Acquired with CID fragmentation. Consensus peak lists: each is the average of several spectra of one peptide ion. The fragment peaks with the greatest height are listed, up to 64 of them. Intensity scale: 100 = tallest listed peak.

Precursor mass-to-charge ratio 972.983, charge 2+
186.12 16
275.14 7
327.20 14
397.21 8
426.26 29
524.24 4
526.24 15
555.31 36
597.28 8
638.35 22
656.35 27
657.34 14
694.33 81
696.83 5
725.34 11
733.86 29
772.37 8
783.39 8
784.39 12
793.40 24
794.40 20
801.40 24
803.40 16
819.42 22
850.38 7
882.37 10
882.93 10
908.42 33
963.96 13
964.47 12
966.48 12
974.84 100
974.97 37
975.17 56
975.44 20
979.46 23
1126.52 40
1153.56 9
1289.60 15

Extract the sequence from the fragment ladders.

The precursor appears at m/z 972.983 with charge 2+; its neutral mass is 1943.951 Da.

Beginning at water plus a proton (19.018), read the y ions from the C-terminus:
y? 397.21: +378.19 = residues left unassigned
y? 526.24: +129.03 = E
y? 597.28: +71.04 = A
y? 694.33: +97.05 = P
y? 793.40: +99.07 = V
y? 908.42: +115.02 = D
y? 979.46: +71.04 = A
y? 1126.52: +147.06 = F
y? 1289.60: +163.08 = Y
Subtract the last y ion from the whole peptide (MH+): 655.36 = residues left unassigned

Here is the b series, read from the N-terminus and starting from a proton (1.007):
b? 327.20: +326.19 = residues left unassigned
b? 426.26: +99.06 = V
b? 555.31: +129.05 = E
b? 656.35: +101.04 = T
b? 819.42: +163.07 = Y
b? 966.48: +147.06 = F

The steps fix <326.19>VETYFADVPAE<378.19>, where a mass stands for residues that they leave open.

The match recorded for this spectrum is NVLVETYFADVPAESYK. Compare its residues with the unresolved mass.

NVL weighs 326.195, for the gap of 326.19.
SYK weighs 378.190, for the gap of 378.19.
Total: 1943.952 Da calculated, 1943.951 Da from the precursor.

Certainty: very high, 99%
Annotation:
  397.21 y3
  526.24 y4
  597.28 y5
  694.33 y6
  793.40 y7
  908.42 y8
  979.46 y9
  1126.52 y10
  1289.60 y11
  327.20 b3
  426.26 b4
  555.31 b5
  656.35 b6
  819.42 b7
  966.48 b8
  638.35 b6-18
  801.40 b7-18
  186.12 a2
  963.96 p-18^2
  964.47 p-17^2
  794.40 y7 isotope